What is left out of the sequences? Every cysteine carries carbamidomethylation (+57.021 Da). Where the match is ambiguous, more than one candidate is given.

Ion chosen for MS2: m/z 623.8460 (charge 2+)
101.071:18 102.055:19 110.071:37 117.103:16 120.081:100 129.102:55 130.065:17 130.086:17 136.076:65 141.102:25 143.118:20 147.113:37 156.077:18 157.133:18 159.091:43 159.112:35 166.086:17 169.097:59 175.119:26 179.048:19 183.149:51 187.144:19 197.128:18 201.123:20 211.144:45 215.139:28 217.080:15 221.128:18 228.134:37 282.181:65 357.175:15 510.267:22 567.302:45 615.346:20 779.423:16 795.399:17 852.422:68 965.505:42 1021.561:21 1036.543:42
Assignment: LPALGGLDFTSR
ID confidence: 0.99
Monoisotopic mass: 1245.6717 Da
Matched intensity: 50%
Backbone bonds with an ion: 7 of 11
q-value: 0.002
Precursor neutral mass: 1245.677 Da
Ion assignments: 175.119: y1; 510.267: y4; 795.399: y7; 852.422: y8; 965.505: y9; 1036.543: y10; 567.302: y11(2+); 211.144: b2; 282.181: b3; 183.149: a2; 141.102: int PA-CO; 169.097: int PA; 228.134: int LGG; 120.081: imm. F

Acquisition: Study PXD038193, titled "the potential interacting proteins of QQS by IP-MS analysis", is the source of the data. Sample source (organism): Arabidopsis thaliana. Sample conditions: material: anthers; time: flower stage 12-15; genotype: QQS overexpression (35S:QQS-Flag); extract: anti-FLAG immunoprecipitation. Protein digestion was performed with trypsin. Instrument used: LTQ. Fragmentation used: HCD.